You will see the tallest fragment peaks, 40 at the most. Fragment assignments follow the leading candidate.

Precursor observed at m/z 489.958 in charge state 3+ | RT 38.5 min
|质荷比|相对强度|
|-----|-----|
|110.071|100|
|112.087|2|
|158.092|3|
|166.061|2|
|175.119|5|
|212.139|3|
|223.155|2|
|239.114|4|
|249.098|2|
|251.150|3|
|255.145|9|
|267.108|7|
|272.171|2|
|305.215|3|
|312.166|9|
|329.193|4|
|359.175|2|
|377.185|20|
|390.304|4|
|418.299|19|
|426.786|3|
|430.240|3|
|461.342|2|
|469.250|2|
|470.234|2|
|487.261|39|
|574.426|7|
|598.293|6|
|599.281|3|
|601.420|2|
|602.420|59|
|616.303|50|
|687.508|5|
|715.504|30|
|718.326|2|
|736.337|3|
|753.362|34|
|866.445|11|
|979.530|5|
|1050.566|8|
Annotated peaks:
| m/z | ion |
|---|---|
| 175.119 | y1 +R |
| 272.171 | y2 +P |
| 329.193 | y3 +G |
| 430.240 | y4 +T |
| 487.261 | y5 +G |
| 616.303 | y6 +E |
| 753.362 | y7 +H |
| 377.185 | y7 2+ |
| 866.445 | y8 +L |
| 979.530 | y9 +L |
| 1050.566 | y10 +A |
| 418.299 | b1 +[TMTpro]-L |
| 602.420 | b3 +AL |
| 715.504 | b4 +L |
| 426.786 | b5 2+ +H |
| 158.092 | y1-NH3 |
| 255.145 | y2-NH3 |
| 312.166 | y3-NH3 |
| 469.250 | y5-H2O |
| 470.234 | y5-NH3 |
| 598.293 | y6-H2O |
| 599.281 | y6-NH3 |
| 736.337 | y7-NH3 |
| 390.304 | a1 |
| 461.342 | a2 |
| 574.426 | a3 |
| 687.508 | a4 |
| 223.155 | LH-CO internal |
| 239.114 | HE-CO internal |
| 249.098 | HE-H2O internal |
| 251.150 | LH internal |
| 267.108 | HE internal |
| 110.071 | imm(H) |
| 112.087 | imm(R-NH3) |
| 305.215 | whole tag |
Best hit: [TMTpro]-LALLHEGTGPR, probability 99%
Modifications: a TMTpro tag on the N-terminus | Formula: C59[13C]7H111N17[15N]2O18 | Calculated mass: 1466.8530 Da | Backbone bonds with an ion: 10 of 10 | Source protein: Structural maintenance of chromosomes protein 3 (SMC3, Q9UQE7) | Position in protein: 62-72 | Observed mass: 1466.852 Da

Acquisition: Sample from Homo sapiens. The proteins had been digested by trypsin. Fragmentation was carried out by HCD.